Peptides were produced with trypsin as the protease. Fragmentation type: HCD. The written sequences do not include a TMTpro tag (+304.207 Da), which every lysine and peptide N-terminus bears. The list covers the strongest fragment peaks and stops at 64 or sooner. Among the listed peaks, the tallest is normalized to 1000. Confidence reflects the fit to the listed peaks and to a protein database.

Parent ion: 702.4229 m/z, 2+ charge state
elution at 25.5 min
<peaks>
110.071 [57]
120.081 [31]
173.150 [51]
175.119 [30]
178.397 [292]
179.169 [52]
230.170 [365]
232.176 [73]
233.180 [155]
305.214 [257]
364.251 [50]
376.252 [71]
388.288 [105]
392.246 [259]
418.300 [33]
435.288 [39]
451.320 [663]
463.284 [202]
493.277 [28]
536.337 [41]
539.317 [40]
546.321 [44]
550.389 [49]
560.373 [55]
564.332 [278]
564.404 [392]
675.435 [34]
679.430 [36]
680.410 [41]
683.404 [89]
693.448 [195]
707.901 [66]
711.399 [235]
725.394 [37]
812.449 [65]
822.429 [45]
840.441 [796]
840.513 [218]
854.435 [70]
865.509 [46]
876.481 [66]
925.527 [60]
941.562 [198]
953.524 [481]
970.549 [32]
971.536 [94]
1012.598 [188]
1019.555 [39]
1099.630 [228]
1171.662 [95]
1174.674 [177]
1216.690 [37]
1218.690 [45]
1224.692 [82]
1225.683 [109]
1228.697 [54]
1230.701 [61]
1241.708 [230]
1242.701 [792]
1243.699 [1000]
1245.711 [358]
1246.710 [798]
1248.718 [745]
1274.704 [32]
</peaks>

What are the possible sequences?
SATFELK - very high, 99%

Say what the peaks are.
840.441 b(5)+, 451.320 y(1)+, 953.524 b(6)+, 564.404 y(2)+, 564.332 b(3)+, 392.246 b(1)+, 305.214 intact tag, 711.399 b(4)+, 840.513 y(4)+, 463.284 b(2)+, 941.562 y(5)+, 693.448 y(3)+, 1012.598 y(6)+, 683.404 a(4)+, 812.449 a(5)+, 925.527 a(6)+, 364.251 a(1)+, 822.429 b(5)-H2O+, 546.321 b(3)-H2O+, 536.337 a(3)+, 435.288 a(2)+, 675.435 y(3)-H2O+, 120.081 imm(F)